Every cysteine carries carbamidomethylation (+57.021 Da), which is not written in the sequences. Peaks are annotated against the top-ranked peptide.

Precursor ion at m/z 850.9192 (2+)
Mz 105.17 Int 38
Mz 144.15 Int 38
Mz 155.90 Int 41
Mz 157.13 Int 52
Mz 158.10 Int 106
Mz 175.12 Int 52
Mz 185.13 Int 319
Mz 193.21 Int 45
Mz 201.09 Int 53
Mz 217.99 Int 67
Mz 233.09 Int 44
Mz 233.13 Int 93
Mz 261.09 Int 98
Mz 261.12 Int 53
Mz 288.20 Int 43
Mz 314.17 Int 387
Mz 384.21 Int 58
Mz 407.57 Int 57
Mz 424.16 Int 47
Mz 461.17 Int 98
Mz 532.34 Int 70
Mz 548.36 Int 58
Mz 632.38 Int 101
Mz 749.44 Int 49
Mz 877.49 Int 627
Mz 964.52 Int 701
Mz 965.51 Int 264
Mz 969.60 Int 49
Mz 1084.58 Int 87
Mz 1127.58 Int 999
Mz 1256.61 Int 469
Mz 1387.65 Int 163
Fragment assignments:
ion	m/z
a2	157.13
y1	175.12
b2	185.13
internal-AE	201.09
internal-EM-CO	233.09
internal-EM	261.09
y2	288.20
b3	314.17
internal-MEY	424.16
internal-AEME	461.17
y4	548.36
y6	749.44
y8	877.49
y9	964.52
y10	1127.58
y11	1256.61
y12	1387.65
Best candidate: IAEMEYSGANSIFLR (prob. 0.99)
Elemental formula: C75H117N19O24S
Explained intensity: 78%
Protein: Bystin (BYSL, Q13895)
Location: 329-343
Taxon: Homo sapiens
Observed mass: 1699.824 Da

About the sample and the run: The sample comes from Homo sapiens. Conditions of this sample: strain: HEK293; material: nuclear extract; extract: biotinylated RNA oligonucleotide pull-down. The sample was digested using trypsin. Tandem mass spectra were obtained on Q Exactive. Processing: isotope clusters collapsed and converted to charge 1; other peaks left as measured.